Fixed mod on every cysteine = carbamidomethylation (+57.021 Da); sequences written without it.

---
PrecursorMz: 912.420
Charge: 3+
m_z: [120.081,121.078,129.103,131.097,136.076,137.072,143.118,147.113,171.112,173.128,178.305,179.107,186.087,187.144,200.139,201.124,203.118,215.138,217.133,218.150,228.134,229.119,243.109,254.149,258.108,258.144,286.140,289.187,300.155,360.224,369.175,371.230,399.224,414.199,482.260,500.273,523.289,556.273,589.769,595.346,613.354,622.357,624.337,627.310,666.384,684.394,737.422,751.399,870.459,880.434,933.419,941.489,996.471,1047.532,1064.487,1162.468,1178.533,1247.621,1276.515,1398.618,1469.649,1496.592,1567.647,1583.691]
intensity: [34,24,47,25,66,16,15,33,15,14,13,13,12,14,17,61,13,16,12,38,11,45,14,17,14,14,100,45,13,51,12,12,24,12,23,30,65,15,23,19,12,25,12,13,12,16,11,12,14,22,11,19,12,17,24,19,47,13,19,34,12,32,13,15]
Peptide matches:
* DLGLTLAADALNAGYNS(+79.97)DEEVYAAAK 0.99
Explained intensity: 81%
Source protein: DEAD-box ATP-dependent RNA helicase 24 (RH24, O22907)
Residues: 124-149
Species: Arabidopsis thaliana
Measured neutral mass: 2734.238 Da
Labelled peaks: 129.103 is y1-H2O | 136.076 is immonium Y | 143.118 is LG-CO internal | 147.113 is y1 | 171.112 is LG internal | 186.087 is NA internal | 187.144 is LT-CO internal | 200.139 is y2-H2O | 201.124 is a2 | 215.138 is LT internal | 218.150 is y2 | 228.134 is LN internal | 229.119 is b2 | 243.109 is NAG internal | 258.108 is AAD internal | 258.144 is a3 | 286.140 is b3 | 289.187 is y3 | 300.155 is DAL internal | 360.224 is y4 | 371.230 is a4 | 399.224 is b4 | 414.199 is DALN internal | 482.260 is b5-H2O | 500.273 is b5 | 523.289 is y5 | 589.769 is y11-H3PO4²⁺ | 595.346 is b6-H2O | 613.354 is b6 | 622.357 is y6 | 666.384 is b7-H2O | 684.394 is b7 | 737.422 is b8-H2O | 751.399 is y7 | 870.459 is b9 | 880.434 is y8 | 941.489 is b10 | 1064.487 is y10-H3PO4 | 1162.468 is y10 | 1178.533 is y11-H3PO4 | 1276.515 is y11 | 1398.618 is y13-H3PO4 | 1469.649 is y14-H3PO4 | 1496.592 is y13 | 1567.647 is y14 | 1583.691 is y15-H3PO4

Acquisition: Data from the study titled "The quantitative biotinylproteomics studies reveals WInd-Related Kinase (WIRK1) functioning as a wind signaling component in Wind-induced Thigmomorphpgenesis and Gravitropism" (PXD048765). The material is from Arabidopsis thaliana. Sample conditions: material: aerial parts; treatment: wind 4 m/s for 5 min; genotype: MKK2-TurboID transgenic. MS instrument: Orbitrap Fusion Lumos.